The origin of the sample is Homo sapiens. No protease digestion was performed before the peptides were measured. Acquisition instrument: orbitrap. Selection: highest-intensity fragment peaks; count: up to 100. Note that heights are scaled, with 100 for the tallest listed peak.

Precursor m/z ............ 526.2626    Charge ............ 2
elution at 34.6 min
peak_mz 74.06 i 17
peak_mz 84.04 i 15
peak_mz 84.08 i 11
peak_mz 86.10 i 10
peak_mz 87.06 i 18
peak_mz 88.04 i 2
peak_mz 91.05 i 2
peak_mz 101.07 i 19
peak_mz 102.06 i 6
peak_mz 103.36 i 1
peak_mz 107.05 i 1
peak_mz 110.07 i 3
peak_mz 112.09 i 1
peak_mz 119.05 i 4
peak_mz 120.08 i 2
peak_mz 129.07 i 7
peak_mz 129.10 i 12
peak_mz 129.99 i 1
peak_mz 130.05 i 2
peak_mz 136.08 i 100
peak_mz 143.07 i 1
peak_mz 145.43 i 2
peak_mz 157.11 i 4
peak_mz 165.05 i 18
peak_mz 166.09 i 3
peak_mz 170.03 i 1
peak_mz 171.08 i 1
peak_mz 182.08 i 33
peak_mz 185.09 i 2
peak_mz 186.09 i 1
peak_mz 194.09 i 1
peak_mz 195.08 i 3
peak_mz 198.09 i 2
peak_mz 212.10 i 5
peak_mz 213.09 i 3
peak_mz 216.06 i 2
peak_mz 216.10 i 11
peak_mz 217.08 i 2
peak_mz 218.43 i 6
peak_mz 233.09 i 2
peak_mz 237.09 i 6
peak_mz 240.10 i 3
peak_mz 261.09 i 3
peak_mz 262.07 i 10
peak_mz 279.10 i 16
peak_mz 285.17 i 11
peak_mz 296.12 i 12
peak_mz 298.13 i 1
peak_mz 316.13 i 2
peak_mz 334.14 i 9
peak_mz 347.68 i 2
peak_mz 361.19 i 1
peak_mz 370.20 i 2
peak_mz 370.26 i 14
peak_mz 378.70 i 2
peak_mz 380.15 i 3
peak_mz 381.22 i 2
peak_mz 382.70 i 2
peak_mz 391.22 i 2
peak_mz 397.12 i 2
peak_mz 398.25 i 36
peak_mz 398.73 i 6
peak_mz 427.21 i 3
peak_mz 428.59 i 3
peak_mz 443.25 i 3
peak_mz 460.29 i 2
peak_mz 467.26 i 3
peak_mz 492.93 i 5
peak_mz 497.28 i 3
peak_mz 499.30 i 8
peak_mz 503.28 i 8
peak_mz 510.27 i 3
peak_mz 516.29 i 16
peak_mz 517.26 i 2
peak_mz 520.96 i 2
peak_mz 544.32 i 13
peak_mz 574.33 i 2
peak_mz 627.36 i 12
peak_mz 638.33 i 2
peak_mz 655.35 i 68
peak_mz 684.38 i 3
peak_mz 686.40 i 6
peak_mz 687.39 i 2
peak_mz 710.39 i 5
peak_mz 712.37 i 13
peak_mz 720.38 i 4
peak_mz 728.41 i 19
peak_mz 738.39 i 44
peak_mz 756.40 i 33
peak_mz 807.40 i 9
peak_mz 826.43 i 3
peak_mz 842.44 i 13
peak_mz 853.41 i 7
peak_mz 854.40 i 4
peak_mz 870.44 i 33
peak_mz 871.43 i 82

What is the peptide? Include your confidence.
RQLEQTNY
Match confidence: 0.95
Lower-ranked matches: none

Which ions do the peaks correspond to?
* 74.06 = imm T
* 84.04 = imm E-H2O
* 86.10 = imm L/I
* 87.06 = imm N
* 101.07 = imm Q
* 102.06 = imm E
* 112.09 = imm R-NH3
* 136.08 = imm Y
* 182.08 = y1+
* 198.09 = int. TN-H2O
* 216.10 = int. TN
* 279.10 = y2-NH3+
* 285.17 = b2+
* 296.12 = y2+
* 370.26 = a3+
* 378.70 = b6++
* 380.15 = y3-NH3+
* 381.22 = b3-NH3+
* 398.25 = b3+
* 427.21 = b7-NH3++
* 510.27 = b4-NH3+
* 627.36 = a5+
* 638.33 = b5-NH3+
* 655.35 = b5+
* 728.41 = a6+
* 738.39 = b6-H2O+
* 756.40 = b6+
* 842.44 = a7+
* 853.41 = b7-NH3+
* 870.44 = b7+

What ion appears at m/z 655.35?
mz=655.35; ion=b5+; description=the first 5 residues (RQLEQ), charge 1+